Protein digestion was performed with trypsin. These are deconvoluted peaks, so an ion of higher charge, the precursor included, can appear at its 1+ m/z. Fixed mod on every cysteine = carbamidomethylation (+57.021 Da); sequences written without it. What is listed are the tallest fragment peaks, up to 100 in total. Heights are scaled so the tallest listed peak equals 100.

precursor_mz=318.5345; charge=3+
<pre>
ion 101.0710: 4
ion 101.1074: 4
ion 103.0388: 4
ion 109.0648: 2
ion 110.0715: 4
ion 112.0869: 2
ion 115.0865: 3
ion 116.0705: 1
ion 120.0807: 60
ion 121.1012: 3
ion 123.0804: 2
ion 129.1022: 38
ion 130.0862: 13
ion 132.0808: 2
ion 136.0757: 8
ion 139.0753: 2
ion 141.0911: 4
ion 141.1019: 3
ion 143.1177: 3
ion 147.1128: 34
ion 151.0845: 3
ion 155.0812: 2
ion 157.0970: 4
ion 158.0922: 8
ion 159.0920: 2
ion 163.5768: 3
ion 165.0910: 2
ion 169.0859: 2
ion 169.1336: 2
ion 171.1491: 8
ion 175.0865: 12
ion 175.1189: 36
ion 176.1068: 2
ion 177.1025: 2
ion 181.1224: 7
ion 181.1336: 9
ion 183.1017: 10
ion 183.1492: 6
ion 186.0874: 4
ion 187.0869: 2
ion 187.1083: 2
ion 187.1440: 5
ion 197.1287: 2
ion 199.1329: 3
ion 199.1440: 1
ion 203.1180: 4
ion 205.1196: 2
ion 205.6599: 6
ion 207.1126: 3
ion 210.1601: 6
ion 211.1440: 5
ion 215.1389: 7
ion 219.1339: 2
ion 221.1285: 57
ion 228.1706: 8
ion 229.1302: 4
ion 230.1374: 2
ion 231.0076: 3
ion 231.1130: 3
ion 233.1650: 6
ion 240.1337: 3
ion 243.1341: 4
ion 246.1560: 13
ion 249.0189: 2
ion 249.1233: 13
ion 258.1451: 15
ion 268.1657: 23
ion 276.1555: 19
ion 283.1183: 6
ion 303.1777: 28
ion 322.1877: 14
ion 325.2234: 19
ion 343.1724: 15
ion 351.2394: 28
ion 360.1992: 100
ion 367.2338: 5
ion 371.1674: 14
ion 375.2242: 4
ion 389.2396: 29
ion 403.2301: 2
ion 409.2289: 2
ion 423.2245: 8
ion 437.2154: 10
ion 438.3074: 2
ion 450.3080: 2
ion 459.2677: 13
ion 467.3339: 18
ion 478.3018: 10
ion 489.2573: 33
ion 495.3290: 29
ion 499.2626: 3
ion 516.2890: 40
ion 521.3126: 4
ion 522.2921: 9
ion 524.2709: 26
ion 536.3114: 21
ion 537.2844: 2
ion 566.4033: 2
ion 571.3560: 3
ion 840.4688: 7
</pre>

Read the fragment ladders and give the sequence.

For the precursor at m/z 318.5345 in charge state 3+, the neutral mass is 952.582 Da.

y series from the C-terminal end, starting value H2O + H+ (19.018):
y1 175.1189: +156.1011 = R
y2 246.1560: +71.0371 = A
y3 360.1992: +114.0432 = N
y4 459.2677: +99.0685 = V
y5 516.2890: +57.0213 = G
From the last y ion up to MH+: 437.30 = unidentified residues

We read the b series from the N-terminus, starting from a proton (1.007):
b2 228.1706: +227.1633 = maybe K + V; order not shown
b3 325.2234: +97.0528 = P
b4 438.3074: +113.0840 = L/I
b5 495.3290: +57.0216 = G

Putting the steps together: <227.1633>PLGVNAR. This is not a full sequence. L stands for leucine or isoleucine, which have the same mass.

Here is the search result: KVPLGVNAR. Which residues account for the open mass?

- KV: calculated 227.163, observed 227.1633
Whole peptide: calculated 952.582 Da, measured 952.582.

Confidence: near certain, 99%
What each peak is:
- 360.1992: y3
- 516.2890: y5
- 175.1189: y1
- 495.3290: b5
- 268.1657: int. PLG
- 325.2234: b3
- 467.3339: a5
- 343.1724: y3-NH3
- 246.1560: y2
- 459.2677: y4
- 478.3018: b5-NH3
- 158.0922: y1-NH3
- 228.1706: b2
- 210.1601: b2-H2O
- 211.1440: b2-NH3
- 367.2338: int. VPLG
- 101.1074: a1
- 229.1302: y2-NH3
- 499.2626: y5-NH3
- 230.1374: y4++
- 112.0869: immonium R-NH3
- 438.3074: b4